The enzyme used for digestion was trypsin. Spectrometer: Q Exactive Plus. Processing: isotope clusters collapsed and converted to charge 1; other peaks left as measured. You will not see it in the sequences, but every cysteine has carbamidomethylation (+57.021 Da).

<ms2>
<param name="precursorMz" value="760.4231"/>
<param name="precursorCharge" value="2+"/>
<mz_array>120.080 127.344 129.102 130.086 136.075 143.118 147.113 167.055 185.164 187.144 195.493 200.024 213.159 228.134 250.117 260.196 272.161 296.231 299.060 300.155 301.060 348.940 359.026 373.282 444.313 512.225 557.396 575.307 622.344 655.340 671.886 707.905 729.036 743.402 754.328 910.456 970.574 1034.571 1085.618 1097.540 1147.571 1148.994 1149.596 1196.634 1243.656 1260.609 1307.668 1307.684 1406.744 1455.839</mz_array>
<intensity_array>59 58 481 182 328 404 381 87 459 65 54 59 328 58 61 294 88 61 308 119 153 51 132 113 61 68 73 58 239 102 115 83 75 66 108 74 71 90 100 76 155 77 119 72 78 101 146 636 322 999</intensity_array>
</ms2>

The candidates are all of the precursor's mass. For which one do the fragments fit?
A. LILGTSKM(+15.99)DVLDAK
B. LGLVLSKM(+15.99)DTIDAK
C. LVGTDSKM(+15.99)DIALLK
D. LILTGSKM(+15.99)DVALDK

C

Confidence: 99%
Identified fragments: 129.10 is y1-H2O+, 130.09 is y1-NH3+, 147.11 is y1+, 185.16 is a2+, 213.16 is b2+, 260.20 is y2+, 300.16 is int(DIA), 373.28 is y3+, 444.31 is y4+, 557.40 is y5+, 575.31 is y10++, 1034.57 is y9+, 1085.62 is y10-CH4SO+, 1147.57 is b11+, 1149.60 is y10+, 1307.68 is y12+, 1406.74 is y13+